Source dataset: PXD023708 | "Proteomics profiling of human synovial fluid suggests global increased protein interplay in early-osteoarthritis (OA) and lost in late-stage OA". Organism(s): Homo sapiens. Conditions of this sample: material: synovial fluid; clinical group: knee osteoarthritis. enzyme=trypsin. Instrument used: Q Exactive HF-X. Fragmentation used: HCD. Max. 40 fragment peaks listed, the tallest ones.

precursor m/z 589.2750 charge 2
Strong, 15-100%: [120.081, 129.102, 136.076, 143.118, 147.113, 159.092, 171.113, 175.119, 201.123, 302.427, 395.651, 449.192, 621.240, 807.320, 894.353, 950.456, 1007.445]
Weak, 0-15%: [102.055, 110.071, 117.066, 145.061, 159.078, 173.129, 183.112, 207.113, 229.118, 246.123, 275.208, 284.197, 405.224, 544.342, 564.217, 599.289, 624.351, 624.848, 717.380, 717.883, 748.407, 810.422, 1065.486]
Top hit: GIISWGDGC[+57.0215]GR
Chance of being right: 0.99
PTMs: carbamidomethylation on C9 | Monoisotopic mass: 1176.5346 Da | Precursor mass error: +0.7 ppm | Matched intensity: 58% | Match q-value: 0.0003 | Protein match: Hepatocyte growth factor activator serine protease (HGFAC, Q04756) | Position in protein: 614-624 | Species: Homo sapiens | Neutral mass: 1176.535 Da
Labelled peaks: 143.12 a2, 159.09 W immonium, 171.11 b2, 173.13 internal IS-28, 175.12 y1, 183.11 internal IS-18, 201.12 internal IS, 284.20 b3, 395.65 y7-17^2+, 449.19 y4, 564.22 y5, 621.24 y6, 807.32 y7, 894.35 y8, 1007.45 y9